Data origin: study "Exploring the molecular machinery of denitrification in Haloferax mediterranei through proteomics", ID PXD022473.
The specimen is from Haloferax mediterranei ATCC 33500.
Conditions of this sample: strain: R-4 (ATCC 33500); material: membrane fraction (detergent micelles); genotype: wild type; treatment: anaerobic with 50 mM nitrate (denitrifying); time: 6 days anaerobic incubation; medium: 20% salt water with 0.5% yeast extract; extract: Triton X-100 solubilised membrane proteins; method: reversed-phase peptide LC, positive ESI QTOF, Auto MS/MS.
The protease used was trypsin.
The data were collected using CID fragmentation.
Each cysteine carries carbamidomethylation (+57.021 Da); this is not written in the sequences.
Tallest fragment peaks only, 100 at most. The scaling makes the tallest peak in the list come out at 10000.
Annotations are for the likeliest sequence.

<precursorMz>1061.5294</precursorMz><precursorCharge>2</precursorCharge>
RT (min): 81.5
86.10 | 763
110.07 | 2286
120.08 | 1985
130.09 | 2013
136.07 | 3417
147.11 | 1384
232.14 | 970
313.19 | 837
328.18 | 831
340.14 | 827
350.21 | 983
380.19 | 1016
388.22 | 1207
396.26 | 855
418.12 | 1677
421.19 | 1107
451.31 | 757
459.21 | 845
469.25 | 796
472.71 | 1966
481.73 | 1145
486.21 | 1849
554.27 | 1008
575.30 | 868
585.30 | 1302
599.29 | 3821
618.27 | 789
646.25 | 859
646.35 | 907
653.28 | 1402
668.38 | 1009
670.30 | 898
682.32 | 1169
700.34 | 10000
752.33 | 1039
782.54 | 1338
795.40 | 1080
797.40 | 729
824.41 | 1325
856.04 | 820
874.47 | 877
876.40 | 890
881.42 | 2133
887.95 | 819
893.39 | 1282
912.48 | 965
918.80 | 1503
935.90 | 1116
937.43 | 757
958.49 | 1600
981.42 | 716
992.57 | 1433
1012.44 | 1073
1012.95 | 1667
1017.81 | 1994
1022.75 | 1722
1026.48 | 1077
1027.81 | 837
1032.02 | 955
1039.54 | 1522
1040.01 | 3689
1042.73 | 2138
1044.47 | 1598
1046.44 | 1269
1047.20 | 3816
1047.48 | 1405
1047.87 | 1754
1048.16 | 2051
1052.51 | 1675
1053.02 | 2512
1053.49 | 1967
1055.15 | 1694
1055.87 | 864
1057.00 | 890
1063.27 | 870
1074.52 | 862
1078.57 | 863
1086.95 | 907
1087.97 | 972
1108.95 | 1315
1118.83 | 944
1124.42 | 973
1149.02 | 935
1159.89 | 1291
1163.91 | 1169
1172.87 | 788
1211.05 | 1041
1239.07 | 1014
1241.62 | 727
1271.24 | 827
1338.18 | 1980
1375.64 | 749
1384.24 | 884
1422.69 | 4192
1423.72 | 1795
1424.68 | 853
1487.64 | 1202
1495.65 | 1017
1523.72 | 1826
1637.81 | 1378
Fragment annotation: 700.34 is b6, 1422.69 is y14, 599.29 is b5, 136.07 is Imm-Y, 1053.02 is prec-NH3²⁺, 110.07 is Imm-H, 881.42 is y9, 120.08 is Imm-F, 486.21 is b4, 1523.72 is y15, 1052.51 is prec-H2O²⁺, 1044.47 is y10, 653.28 is y6-NH3, 147.11 is y1, 682.32 is b6-H2O, 670.30 is y6, 1078.57 is b10, 469.25 is internal AFHL, 86.10 is Imm-L/I, 797.40 is b7, 1241.62 is b11
Candidate: [+43.0058]-SAFHLTPPAIYPGGSSAYDK - less likely, 30%